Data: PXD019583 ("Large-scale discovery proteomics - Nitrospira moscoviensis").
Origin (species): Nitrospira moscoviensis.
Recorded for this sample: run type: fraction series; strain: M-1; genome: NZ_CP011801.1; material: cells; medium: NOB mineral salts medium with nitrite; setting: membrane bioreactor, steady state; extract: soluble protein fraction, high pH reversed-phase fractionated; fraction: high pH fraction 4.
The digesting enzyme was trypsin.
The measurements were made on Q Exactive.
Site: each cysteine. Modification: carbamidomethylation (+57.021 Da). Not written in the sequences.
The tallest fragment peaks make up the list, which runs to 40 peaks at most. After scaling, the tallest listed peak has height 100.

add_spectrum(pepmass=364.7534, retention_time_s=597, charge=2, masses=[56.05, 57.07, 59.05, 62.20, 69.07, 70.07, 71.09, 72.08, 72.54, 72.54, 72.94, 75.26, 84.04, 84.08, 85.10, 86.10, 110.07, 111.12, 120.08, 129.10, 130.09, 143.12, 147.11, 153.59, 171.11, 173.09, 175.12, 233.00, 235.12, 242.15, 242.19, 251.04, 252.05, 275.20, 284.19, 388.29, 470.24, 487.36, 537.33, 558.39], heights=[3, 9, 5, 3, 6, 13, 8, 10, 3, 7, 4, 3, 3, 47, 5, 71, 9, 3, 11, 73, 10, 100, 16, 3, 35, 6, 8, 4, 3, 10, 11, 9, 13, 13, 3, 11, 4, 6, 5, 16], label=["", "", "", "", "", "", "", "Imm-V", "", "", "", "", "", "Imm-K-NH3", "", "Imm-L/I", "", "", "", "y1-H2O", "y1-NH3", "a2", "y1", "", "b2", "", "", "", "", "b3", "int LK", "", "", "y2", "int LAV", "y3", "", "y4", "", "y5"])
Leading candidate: GLAVLKK (98%)
Elemental formula: C34H65N9O8
Mass error: -4.6 ppm
Intensity explained: 74%
Bonds covered: 5 of 6
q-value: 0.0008
Precursor neutral mass: 727.492 Da